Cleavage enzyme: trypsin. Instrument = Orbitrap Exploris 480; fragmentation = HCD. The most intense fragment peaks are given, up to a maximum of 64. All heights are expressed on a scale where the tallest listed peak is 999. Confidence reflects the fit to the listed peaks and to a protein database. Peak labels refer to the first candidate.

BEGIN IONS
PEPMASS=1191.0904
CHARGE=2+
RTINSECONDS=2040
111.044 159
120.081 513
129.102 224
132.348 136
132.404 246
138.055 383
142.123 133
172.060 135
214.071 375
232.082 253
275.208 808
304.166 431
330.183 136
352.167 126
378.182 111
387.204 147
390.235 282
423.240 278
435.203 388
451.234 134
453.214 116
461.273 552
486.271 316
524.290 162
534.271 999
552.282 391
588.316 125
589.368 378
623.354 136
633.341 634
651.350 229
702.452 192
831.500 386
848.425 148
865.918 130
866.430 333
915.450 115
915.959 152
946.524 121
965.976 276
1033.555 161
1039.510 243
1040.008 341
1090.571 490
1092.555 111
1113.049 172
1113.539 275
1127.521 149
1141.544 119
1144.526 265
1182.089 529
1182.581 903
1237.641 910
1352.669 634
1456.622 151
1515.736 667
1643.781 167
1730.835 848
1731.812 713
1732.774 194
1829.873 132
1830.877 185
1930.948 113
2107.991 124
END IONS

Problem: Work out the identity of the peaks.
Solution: 275.208 (y2 +KK); 390.235 (y3 +D); 461.273 (y4 +A); 589.368 (y5 +K); 702.452 (y6 +L); 831.500 (y7 +E); 946.524 (y8 +D); 1033.555 (y9 +S); 1090.571 (y10 +G); 1237.641 (y11 +F); 1352.669 (y12 +D); 1515.736 (y13 +Y); 1643.781 (y14 +Q); 1730.835 (y15 +S); 865.918 (y15^2+); 915.450 (y16^2+ +V); 1930.948 (y17 +T); 965.976 (y17^2+); 1039.510 (y18^2+ +F); 1113.049 (y19^2+ +F); 1141.544 (y20^2+ +G); 304.166 (b3 +VGF); 451.234 (b4 +F); 552.282 (b5 +T); 651.350 (b6 +V); 1144.526 (b10); 534.271 (b5-H2O); 633.341 (b6-H2O); 848.425 (b8-H2O); 129.102 (a2); 423.240 (a4); 524.290 (a5); 623.354 (a6); 1182.089 (precursor-H2O^2+); 1182.581 (precursor-NH3^2+); 352.167 (int(GFF)); 453.214 (int(GFFT)); 120.081 (imm F); 915.959 (y16^2+ iso1); 1040.008 (y18^2+ iso1)

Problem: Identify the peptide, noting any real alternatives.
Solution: VGFFTVSQYDFGSDELKADKK
Certainty: 0.99